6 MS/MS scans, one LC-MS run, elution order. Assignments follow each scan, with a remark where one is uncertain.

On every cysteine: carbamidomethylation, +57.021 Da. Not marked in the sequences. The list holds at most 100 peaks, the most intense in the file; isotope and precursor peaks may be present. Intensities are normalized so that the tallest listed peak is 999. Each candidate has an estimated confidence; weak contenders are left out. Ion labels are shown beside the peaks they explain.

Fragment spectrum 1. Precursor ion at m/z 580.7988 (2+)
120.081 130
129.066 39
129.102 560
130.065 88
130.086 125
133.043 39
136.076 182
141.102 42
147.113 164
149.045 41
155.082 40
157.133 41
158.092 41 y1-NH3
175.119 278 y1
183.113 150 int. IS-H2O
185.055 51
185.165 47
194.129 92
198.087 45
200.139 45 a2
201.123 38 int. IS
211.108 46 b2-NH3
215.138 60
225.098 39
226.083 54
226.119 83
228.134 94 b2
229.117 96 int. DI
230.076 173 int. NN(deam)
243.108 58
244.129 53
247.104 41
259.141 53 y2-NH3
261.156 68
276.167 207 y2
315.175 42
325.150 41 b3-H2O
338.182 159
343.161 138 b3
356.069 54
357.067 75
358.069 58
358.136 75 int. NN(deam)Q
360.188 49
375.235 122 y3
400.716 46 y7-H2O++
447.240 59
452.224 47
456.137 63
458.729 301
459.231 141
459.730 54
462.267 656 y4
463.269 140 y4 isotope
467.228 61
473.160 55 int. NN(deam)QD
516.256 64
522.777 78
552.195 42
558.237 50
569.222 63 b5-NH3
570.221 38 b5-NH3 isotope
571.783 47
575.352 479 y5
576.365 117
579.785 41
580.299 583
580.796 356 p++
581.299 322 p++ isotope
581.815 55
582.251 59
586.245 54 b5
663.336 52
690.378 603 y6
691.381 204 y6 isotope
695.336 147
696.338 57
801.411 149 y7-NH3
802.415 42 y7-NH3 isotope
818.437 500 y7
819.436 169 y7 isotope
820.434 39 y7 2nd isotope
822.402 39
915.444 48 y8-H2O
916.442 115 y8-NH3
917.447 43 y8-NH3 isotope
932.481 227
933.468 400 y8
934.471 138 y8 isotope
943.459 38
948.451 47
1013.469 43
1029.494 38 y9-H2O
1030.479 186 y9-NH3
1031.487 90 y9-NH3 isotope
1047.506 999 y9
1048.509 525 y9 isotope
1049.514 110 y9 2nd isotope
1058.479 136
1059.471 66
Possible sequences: {"INN(deam)QDISVTR": "98%"}

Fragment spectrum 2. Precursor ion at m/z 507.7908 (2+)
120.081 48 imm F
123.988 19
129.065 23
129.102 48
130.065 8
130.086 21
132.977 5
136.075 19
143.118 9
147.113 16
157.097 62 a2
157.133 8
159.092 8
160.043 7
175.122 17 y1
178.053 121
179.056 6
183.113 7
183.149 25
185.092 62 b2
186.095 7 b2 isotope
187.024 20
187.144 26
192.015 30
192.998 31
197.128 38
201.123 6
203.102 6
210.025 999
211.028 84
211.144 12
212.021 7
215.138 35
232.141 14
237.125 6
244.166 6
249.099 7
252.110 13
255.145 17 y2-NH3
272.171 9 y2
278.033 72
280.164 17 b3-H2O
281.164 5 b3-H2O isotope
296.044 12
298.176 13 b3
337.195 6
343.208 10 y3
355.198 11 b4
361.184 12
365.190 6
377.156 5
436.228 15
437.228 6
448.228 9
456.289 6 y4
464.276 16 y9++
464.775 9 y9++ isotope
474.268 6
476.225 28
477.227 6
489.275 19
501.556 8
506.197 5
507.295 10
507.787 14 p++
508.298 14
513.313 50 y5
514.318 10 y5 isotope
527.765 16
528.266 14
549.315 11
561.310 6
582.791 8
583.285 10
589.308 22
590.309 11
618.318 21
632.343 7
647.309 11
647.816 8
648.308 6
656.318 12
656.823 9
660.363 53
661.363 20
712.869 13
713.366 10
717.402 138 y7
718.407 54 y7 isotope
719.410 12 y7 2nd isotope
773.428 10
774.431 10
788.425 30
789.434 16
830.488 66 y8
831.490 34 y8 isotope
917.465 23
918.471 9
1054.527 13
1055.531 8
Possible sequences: {"SPLGFGLAPR": "99%"}

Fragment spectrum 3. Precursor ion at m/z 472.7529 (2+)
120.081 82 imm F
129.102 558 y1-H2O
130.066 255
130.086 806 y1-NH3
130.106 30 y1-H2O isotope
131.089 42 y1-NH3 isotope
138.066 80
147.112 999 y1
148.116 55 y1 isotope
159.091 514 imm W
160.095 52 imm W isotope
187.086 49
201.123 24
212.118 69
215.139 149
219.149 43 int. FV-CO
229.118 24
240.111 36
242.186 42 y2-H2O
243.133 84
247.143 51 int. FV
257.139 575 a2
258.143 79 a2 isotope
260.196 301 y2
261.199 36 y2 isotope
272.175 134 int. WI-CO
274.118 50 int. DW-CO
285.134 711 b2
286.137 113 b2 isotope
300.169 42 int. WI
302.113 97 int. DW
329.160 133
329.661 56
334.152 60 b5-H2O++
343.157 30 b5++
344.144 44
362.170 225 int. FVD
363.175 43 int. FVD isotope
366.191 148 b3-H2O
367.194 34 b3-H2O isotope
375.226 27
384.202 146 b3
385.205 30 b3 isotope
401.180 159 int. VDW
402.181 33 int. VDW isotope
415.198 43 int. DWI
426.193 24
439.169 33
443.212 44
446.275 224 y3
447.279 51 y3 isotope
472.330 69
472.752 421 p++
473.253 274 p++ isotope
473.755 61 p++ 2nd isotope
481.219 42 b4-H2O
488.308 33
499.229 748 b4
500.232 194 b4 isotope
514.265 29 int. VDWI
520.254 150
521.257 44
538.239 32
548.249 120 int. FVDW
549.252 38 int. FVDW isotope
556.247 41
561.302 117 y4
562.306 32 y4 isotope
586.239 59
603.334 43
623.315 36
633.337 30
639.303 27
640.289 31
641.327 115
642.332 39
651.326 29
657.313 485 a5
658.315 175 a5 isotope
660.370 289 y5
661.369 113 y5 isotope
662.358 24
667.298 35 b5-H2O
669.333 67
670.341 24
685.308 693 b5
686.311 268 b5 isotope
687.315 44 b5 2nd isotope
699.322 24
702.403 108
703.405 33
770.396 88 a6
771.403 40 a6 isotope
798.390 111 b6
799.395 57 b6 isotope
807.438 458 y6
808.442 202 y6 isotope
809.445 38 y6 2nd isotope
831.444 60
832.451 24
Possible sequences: {"HFVDWIK": "99%"}

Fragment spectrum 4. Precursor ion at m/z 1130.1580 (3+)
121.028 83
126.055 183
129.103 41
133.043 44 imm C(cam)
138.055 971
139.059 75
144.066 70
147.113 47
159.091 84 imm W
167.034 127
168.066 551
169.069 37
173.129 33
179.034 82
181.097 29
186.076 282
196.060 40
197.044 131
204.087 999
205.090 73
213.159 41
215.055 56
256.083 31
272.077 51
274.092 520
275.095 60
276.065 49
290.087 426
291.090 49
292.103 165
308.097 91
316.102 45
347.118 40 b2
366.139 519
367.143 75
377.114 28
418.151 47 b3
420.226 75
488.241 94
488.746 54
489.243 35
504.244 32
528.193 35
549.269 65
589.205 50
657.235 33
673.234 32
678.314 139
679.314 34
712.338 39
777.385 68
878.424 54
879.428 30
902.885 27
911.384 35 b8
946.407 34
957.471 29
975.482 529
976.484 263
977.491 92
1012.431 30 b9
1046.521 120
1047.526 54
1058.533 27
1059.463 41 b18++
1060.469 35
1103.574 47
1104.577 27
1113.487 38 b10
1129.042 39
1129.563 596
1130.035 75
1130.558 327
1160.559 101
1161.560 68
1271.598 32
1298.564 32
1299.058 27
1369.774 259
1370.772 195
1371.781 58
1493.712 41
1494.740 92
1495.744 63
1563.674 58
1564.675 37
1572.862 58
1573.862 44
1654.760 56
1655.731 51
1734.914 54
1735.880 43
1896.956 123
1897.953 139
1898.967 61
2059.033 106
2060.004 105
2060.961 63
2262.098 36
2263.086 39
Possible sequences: {"WCAVGHAETTKCDTWSINSMGADGTTVDCR as its M+2 isotope": "55%"}

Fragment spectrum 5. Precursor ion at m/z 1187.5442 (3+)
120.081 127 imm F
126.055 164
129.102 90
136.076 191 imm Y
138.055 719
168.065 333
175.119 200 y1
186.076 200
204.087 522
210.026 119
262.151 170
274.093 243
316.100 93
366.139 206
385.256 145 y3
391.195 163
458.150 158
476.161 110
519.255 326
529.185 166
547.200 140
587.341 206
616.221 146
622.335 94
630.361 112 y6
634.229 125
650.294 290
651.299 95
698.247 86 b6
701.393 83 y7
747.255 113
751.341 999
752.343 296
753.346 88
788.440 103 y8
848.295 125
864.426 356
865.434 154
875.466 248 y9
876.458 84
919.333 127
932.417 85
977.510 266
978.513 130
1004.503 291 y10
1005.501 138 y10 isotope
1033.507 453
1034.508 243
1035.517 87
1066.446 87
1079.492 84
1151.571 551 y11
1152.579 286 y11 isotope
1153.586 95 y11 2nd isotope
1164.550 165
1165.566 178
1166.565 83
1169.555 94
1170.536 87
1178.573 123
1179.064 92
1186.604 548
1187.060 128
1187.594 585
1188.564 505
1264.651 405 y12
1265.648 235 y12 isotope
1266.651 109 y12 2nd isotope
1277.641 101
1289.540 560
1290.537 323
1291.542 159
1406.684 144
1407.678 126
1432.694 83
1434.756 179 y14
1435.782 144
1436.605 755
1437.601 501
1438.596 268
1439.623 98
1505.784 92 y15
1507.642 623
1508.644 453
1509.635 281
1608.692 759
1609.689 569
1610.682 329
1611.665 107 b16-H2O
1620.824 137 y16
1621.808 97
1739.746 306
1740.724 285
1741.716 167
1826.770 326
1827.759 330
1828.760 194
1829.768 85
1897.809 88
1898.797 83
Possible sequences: {"YDTGCTPGGGKDSM(ox)SVFYDAGLLFESSASGTPIR as its M+1 isotope": "55%", "YDTGCTP(ox)GGGKDSMSVFYDAGLLFESSASGTPIR as its M+1 isotope": "35%"}

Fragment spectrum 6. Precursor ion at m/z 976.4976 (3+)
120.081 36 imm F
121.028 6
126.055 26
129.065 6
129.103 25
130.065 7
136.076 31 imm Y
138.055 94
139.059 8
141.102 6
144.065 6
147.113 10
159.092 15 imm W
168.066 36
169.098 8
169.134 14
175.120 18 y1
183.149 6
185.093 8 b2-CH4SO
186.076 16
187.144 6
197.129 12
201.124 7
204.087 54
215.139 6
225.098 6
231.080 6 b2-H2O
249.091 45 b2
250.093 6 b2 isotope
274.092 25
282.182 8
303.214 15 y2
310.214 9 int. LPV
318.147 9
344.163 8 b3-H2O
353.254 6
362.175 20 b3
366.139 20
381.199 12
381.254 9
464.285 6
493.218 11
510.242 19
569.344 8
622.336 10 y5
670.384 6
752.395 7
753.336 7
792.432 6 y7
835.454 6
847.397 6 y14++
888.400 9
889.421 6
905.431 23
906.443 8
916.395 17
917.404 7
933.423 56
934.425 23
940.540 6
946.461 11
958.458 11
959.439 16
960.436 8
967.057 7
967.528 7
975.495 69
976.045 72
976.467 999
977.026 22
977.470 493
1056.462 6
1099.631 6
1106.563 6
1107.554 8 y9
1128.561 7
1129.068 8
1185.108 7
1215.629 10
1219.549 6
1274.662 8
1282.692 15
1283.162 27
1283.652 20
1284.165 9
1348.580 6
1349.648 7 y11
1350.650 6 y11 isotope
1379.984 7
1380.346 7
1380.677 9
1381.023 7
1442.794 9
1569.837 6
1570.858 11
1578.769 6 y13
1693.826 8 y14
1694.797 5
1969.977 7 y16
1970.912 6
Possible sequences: {"M(ox)TLPVIATIYLDQTNQWEAVGFDKR as its M+2 isotope": "98%"}

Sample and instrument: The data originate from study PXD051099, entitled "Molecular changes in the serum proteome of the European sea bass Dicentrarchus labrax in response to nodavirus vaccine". Species of origin: Dicentrarchus labrax. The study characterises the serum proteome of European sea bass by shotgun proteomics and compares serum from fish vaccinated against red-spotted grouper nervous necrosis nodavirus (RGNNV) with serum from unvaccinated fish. The sample: material: blood serum. Enzymatic digestion was performed using trypsin. Instrument used: Orbitrap Exploris 480.